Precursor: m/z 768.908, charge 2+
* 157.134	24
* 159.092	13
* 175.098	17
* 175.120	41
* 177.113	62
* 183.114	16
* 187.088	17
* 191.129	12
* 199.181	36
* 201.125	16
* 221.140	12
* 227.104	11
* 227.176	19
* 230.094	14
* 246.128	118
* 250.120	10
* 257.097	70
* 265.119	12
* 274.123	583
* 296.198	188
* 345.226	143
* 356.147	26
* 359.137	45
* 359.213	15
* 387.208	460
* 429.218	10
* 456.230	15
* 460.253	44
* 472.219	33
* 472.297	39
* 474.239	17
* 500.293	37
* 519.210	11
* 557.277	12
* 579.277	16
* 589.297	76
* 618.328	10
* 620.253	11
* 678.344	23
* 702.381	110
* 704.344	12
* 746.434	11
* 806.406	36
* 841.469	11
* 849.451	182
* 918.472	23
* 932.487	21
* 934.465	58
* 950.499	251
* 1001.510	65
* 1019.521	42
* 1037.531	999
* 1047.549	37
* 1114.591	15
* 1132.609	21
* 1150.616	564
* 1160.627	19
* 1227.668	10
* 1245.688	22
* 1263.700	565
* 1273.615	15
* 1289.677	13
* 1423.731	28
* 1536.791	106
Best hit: LC[+57.0215]LISTFLEDGIR
Probability: 99%
Modified residues: carbamidomethylation on C2
Chemical formula: C68H113N17O21S
Bonds covered: 11 of 12
Source protein: Surfeit locus protein 4 (SURF4, O15260)
Identified fragments:
| m/z | ion |
|---|---|
| 1037.531 | y9 |
| 274.123 | b2 |
| 1263.700 | y11 |
| 1150.616 | y10 |
| 387.208 | b3 |
| 950.499 | y8 |
| 849.451 | y7 |
| 345.226 | y3 |
| 246.128 | a2 |
| 702.381 | y6 |
| 589.297 | y5 |
| 460.253 | y4 |
| 1019.521 | y9-H2O |
| 175.120 | y1 |
| 472.297 | a4 |
| 500.293 | b4 |
| 199.181 | LI-CO internal |
| 1423.731 | y12 |
| 1245.688 | y11-H2O |
| 1132.609 | y10-H2O |
| 932.487 | y8-H2O |
| 227.176 | LI internal |
| 474.239 | C[+57.0215]LIS internal |
| 183.114 | IS-H2O internal |
| 201.125 | IS internal |
| 359.213 | a3 |

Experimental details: Taxonomy: Homo sapiens. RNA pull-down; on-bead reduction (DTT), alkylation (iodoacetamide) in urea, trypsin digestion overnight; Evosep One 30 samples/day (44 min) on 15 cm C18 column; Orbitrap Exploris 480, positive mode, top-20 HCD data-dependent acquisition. The enzyme used for digestion was trypsin. The experiment used Orbitrap Exploris 480 as its mass spectrometer. Charge deconvolution was applied to those fragments whose charge was readable.